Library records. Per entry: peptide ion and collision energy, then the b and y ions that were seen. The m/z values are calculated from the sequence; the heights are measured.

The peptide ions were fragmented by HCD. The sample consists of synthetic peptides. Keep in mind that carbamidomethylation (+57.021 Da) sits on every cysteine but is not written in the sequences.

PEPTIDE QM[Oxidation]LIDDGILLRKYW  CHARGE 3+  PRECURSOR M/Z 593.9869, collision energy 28
BEGIN PEAKS
205.097 (13) "y1"
276.101 (9) "b2"
368.160 (8) "y2"
439.766 (8) "y6(2+)"
524.819 (26) "y8(2+)"
582.332 (34) "y9(2+)"
639.846 (100) "y10(2+)"
652.357 (4) "y4"
696.388 (60) "y11(2+)"
752.930 (58) "y12(2+)"
765.441 (9) "y5"
788.432 (4) "b13(2+)"
826.447 (4) "y13(2+)"
878.525 (9) "y6"
END PEAKS

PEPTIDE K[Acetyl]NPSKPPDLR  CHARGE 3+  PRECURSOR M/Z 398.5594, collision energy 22
BEGIN PEAKS
285.156 (30) "b2"
288.203 (24) "y2"
299.171 (23) "y5(2+)"
347.698 (3) "b6(2+)"
363.219 (5) "y6(2+)"
403.230 (1) "y3"
406.735 (3) "y7(2+)"
453.738 (2) "b8(2+)"
455.261 (100) "y8(2+)"
469.241 (3) "b4"
500.283 (11) "y4"
512.283 (11) "y9(2+)"
597.336 (40) "y5"
725.430 (2) "y6"
812.462 (2) "y7"
END PEAKS

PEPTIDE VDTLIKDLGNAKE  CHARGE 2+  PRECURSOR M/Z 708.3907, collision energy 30
BEGIN PEAKS
148.060 (23) "y1"
215.103 (38) "b2"
276.155 (80) "y2"
316.150 (100) "b3"
347.193 (19) "y3"
429.234 (72) "b4"
437.735 (5) "y8(2+)"
461.235 (9) "y4"
494.277 (10) "y9(2+)"
518.257 (23) "y5"
535.298 (3) "b10(2+)"
542.318 (23) "b5"
550.819 (16) "y10(2+)"
570.817 (3) "b11(2+)"
601.343 (88) "y11(2+)"
631.341 (38) "y6"
634.864 (4) "b12(2+)"
658.856 (29) "y12(2+)"
670.413 (6) "b6"
746.368 (45) "y7"
785.440 (29) "b7"
874.463 (93) "y8"
898.524 (14) "b8"
955.546 (9) "b9"
987.547 (57) "y9"
1069.589 (12) "b10"
1100.631 (20) "y10"
1140.626 (29) "b11"
1201.679 (7) "y11"
END PEAKS

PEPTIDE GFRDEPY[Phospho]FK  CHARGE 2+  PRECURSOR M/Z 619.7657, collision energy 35
BEGIN PEAKS
147.113 (46) "y1"
205.097 (5) "b2"
294.181 (36) "y2"
303.138 (3) "b5(2+)"
351.664 (29) "b6(2+)"
361.198 (14) "b3"
473.179 (13) "b7(2+)"
476.225 (41) "b4"
517.721 (2) "y7(2+)"
537.211 (12) "y3"
605.268 (100) "b5"
634.264 (31) "y4"
702.321 (16) "b6"
763.306 (2) "y5"
878.333 (9) "y6"
945.350 (45) "b7"
1092.419 (12) "b8"
END PEAKS

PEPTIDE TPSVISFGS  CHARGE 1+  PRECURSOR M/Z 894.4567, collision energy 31
BEGIN PEAKS
199.108 (28) "b2"
286.140 (33) "b3"
310.140 (14) "y3"
385.208 (100) "b4"
397.172 (11) "y4"
498.292 (43) "b5"
585.324 (14) "b6"
789.414 (8) "b8"
END PEAKS

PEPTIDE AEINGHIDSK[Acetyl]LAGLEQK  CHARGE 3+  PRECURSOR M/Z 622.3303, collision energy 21
BEGIN PEAKS
147.113 (7) "y1"
201.087 (33) "b2"
275.171 (4) "y2"
314.171 (5) "b3"
323.182 (7) "y6(2+)"
379.724 (9) "y7(2+)"
404.214 (6) "y3"
428.214 (1) "b4"
464.777 (4) "y8(2+)"
508.293 (6) "y9(2+)"
517.298 (6) "y4"
554.275 (45) "b10(2+)"
574.320 (62) "y5"
610.817 (47) "b11(2+)"
645.357 (74) "y6"
646.336 (39) "b12(2+)"
674.846 (12) "b13(2+)"
719.388 (8) "y13(2+)"
731.388 (5) "b14(2+)"
735.378 (2) "b7"
758.441 (33) "y7"
776.410 (39) "y14(2+)"
795.910 (5) "b15(2+)"
832.952 (100) "y15(2+)"
850.405 (7) "b8"
859.939 (5) "b16(2+)"
897.473 (6) "y16(2+)"
937.437 (5) "b9"
1107.543 (20) "b10"
1220.627 (4) "b11"
1291.664 (1) "b12"
END PEAKS

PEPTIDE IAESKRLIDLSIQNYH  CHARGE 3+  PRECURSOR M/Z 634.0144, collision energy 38
BEGIN PEAKS
156.077 (100) "y1"
185.128 (15) "b2"
319.140 (14) "y2"
433.183 (7) "y3"
513.801 (2) "b9(2+)"
561.242 (4) "y4"
613.859 (2) "b11(2+)"
674.326 (2) "y5"
685.399 (2) "b6"
761.358 (3) "y6"
793.936 (1) "y13(2+)"
798.483 (3) "b7"
874.442 (2) "y7"
893.976 (1) "y15(2+)"
1026.594 (7) "b9"
1226.710 (3) "b11"
END PEAKS

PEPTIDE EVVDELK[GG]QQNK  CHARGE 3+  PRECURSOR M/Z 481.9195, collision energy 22
BEGIN PEAKS
147.113 (4) "y1"
229.118 (7) "b2"
259.140 (2) "y4(2+)"
261.156 (8) "y2"
328.187 (1) "b3"
380.209 (34) "y5(2+)"
389.214 (9) "y3"
436.751 (22) "y6(2+)"
501.272 (15) "y7(2+)"
517.273 (32) "y4"
558.786 (100) "y8(2+)"
608.320 (92) "y9(2+)"
657.854 (4) "y10(2+)"
685.340 (1) "b6"
759.411 (8) "y5"
872.495 (3) "y6"
END PEAKS

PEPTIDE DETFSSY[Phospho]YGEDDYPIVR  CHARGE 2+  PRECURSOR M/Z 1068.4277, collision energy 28
BEGIN PEAKS
175.119 (32) "y1"
245.077 (29) "b2"
274.187 (10) "y2"
346.124 (47) "b3"
484.324 (100) "y4"
493.193 (5) "b4"
580.225 (7) "b5"
647.388 (64) "y5"
762.414 (16) "y6"
877.441 (35) "y7"
1006.484 (9) "y8"
1063.505 (88) "y9"
1226.569 (82) "y10"
1469.599 (32) "y11"
1556.630 (32) "y12"
1643.662 (49) "y13"
END PEAKS

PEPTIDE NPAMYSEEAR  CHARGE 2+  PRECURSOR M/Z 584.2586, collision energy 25
BEGIN PEAKS
175.119 (4) "y1"
212.103 (52) "b2"
246.156 (14) "y2"
283.140 (43) "b3"
375.199 (7) "y3"
377.672 (3) "y6(2+)"
414.181 (20) "b4"
443.192 (3) "y7(2+)"
478.711 (2) "y8(2+)"
504.241 (14) "y4"
527.237 (76) "y9(2+)"
577.244 (7) "b5"
591.273 (63) "y5"
664.276 (2) "b6"
754.337 (100) "y6"
885.377 (83) "y7"
922.361 (1) "b8"
956.414 (38) "y8"
1053.467 (2) "y9"
END PEAKS

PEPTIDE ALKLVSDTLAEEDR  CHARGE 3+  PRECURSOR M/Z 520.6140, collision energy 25
BEGIN PEAKS
175.119 (4) "y1"
185.128 (3) "b2"
290.146 (5) "y2"
310.138 (9) "y5(2+)"
313.223 (1) "b3"
366.680 (5) "y6(2+)"
414.745 (10) "b8(2+)"
417.204 (2) "y7(2+)"
419.188 (17) "y3"
426.307 (2) "b4"
471.287 (3) "b9(2+)"
506.806 (1) "b10(2+)"
525.376 (6) "b5"
548.231 (49) "y4"
612.408 (2) "b6"
619.268 (100) "y5"
688.357 (4) "y12(2+)"
727.435 (8) "b7"
732.352 (13) "y6"
828.483 (38) "b8"
833.400 (1) "y7"
941.567 (8) "b9"
1012.604 (2) "b10"
END PEAKS

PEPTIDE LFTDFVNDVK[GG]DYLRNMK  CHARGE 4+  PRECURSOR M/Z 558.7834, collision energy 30
BEGIN PEAKS
147.113 (5) "y1"
221.132 (9) "y5(3+)"
261.160 (20) "b2"
470.239 (6) "y7(2+)"
477.234 (9) "b4"
591.308 (15) "y8(2+)"
624.303 (10) "b5"
640.843 (19) "y9(2+)"
652.327 (7) "b15(3+)"
657.991 (7) "y15(3+)"
698.356 (29) "y10(2+)"
755.378 (100) "y11(2+)"
804.912 (42) "y12(2+)"
824.445 (8) "y6"
878.446 (59) "y13(2+)"
935.959 (40) "y14(2+)"
939.472 (9) "y7"
986.483 (9) "y15(2+)"
1181.609 (4) "y8"
END PEAKS

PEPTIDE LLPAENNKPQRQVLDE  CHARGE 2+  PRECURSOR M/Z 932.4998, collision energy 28
BEGIN PEAKS
227.175 (3) "b2"
670.849 (2) "y11(2+)"
695.383 (2) "b12(2+)"
735.371 (3) "y12(2+)"
744.918 (7) "b13(2+)"
801.460 (5) "b14(2+)"
819.416 (100) "y14(2+)"
858.973 (17) "b15(2+)"
875.958 (5) "y15(2+)"
880.489 (2) "b8"
984.511 (20) "y8"
1112.606 (2) "y9"
1226.649 (2) "y10"
1340.692 (3) "y11"
1637.824 (5) "y14"
END PEAKS